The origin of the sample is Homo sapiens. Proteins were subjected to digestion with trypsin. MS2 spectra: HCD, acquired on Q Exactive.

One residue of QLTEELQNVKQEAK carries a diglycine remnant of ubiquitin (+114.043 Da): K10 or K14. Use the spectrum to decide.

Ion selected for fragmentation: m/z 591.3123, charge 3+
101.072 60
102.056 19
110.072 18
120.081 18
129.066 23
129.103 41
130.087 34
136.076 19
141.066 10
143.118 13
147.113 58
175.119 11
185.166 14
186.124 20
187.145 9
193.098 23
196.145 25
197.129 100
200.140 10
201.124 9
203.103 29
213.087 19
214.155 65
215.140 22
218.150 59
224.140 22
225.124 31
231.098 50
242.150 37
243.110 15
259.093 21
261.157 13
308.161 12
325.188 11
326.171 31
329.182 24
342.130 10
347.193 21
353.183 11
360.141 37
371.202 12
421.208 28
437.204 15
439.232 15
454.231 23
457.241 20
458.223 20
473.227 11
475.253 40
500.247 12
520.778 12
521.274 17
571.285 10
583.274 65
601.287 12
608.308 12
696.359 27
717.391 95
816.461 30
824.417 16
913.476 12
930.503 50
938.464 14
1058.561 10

The site is K10, that is, QLTEELQNVK[+114.0429]QEAK. K10 accounts for y(1) at 147.113, y(2) at 218.150 and y(4) at 475.253, which K14 cannot do.

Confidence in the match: secure
Peak assignments:
mz,ion
101.07,a(1)
102.06,Imm-E
129.10,y(1)-H2O
130.09,y(1)-NH3
147.11,y(1)
187.15,int. LT-CO
197.13,int. LT-H2O
200.14,y(2)-H2O
201.12,y(2)-NH3
203.10,int. TE-CO
213.09,int. TE-H2O
214.16,a(2)
215.14,int. LT
218.15,y(2)
224.14,b(2)-H2O
225.12,b(2)-NH3
231.10,int. TE
242.15,b(2)
243.11,int. QN
259.09,int. EE
325.19,b(3)-H2O
326.17,b(3)-NH3
329.18,y(3)-H2O
342.13,int. TEE-H2O
347.19,y(3)
360.14,int. TEE
371.20,int. K[+114.0429]Q
454.23,b(4)-H2O
457.24,y(4)-H2O
458.22,y(4)-NH3
473.23,int. LTEE
475.25,y(4)
500.25,int. K[+114.0429]QE
520.78,y(8)-H2O++
521.27,y(8)-NH3++
571.29,int. K[+114.0429]QEA
583.27,b(5)-H2O
601.29,b(5)
696.36,b(6)-H2O
717.39,y(5)
816.46,y(6)
824.42,b(7)-H2O
913.48,y(7)-NH3
930.50,y(7)
938.46,b(8)-H2O
1058.56,y(8)